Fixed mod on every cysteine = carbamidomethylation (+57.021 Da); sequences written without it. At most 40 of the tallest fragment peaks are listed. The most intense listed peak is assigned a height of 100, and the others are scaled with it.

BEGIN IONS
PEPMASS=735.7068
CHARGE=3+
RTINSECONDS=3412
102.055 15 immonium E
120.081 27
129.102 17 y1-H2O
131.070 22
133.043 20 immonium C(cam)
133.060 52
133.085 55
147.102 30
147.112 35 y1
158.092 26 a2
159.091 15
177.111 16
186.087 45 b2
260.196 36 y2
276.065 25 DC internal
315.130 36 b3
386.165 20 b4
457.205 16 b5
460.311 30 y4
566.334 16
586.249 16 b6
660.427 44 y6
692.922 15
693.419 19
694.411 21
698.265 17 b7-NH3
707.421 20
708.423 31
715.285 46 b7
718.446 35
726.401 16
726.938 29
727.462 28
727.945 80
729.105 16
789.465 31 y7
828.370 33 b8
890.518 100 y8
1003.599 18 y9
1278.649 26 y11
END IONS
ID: NAEAAEEIVDCITESLSILK, probability 99%
Mods: only the fixed ones; Elemental formula: C93H157N23O36S; Error: +4.7 ppm; Bond coverage: 15 of 19; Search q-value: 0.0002; Protein: U2 snRNP-associated SURP motif-containing protein (U2SURP, O15042); Protein's organism: Homo sapiens; Order not fixed by the main ion series: N1-A2, D10-C11, S15-L16, S17-I18

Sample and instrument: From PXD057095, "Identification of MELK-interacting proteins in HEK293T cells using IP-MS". Species sampled: Homo sapiens. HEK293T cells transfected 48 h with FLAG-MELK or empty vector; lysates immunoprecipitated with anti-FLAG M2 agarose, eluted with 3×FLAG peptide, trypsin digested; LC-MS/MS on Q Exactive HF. Sample conditions: strain: HEK293T; material: cell lysate; extract: anti-FLAG immunoprecipitate, 3×FLAG peptide eluate; time: 48 h after transfection. Digestion enzyme: trypsin. Acquired on Q Exactive HF with HCD.